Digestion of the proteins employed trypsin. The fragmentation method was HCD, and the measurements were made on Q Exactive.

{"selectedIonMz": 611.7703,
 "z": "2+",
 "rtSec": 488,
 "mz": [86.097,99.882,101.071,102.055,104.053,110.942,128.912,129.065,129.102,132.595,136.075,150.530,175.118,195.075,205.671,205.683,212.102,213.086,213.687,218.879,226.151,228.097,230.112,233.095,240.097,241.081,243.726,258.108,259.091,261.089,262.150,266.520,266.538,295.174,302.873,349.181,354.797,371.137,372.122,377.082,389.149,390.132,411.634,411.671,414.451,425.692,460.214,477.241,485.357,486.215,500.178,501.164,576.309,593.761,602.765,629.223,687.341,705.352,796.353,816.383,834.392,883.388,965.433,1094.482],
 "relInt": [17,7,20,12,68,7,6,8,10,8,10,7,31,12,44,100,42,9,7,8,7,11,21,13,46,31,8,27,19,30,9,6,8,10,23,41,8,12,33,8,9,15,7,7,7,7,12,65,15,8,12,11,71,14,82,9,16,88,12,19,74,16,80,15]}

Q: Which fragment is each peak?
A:
- y1 +R, 175.12
- y2 +S, 262.15
- y3 +S, 349.18
- y4 +Q, 477.24
- y5 +V, 576.31
- y6 +E, 705.35
- y7 +Q(deam), 834.39
- y8 +M, 965.43
- y9 +E, 1094.48
- b2 +QE, 258.11
- b3 +M, 389.15
- y4-NH3, 460.21
- y6-H2O, 687.34
- y7-H2O, 816.38
- b2-H2O, 240.10
- b2-NH3, 241.08
- b3-H2O, 371.14
- b3-NH3, 372.12
- b4-H2O, 500.18
- b4-NH3, 501.16
- b5-H2O, 629.22
- a1, 101.07
- a2, 230.11
- precursor-H2O²⁺, 602.77
- int(EM-CO), 233.10
- int(Q(deam)E), 259.09
- int(EM), 261.09
- int(EMQ(deam)), 390.13
- int(Q(deam)EVQ), 486.22
- imm E, 102.06
- imm M, 104.05

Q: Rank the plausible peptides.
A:
  QEMQ(deam)EVQSSR | very strong

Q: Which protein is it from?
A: Heterogeneous nuclear ribonucleoproteins A2/B1 (Hnrnpa2b1, O88569), residues 191 to 200.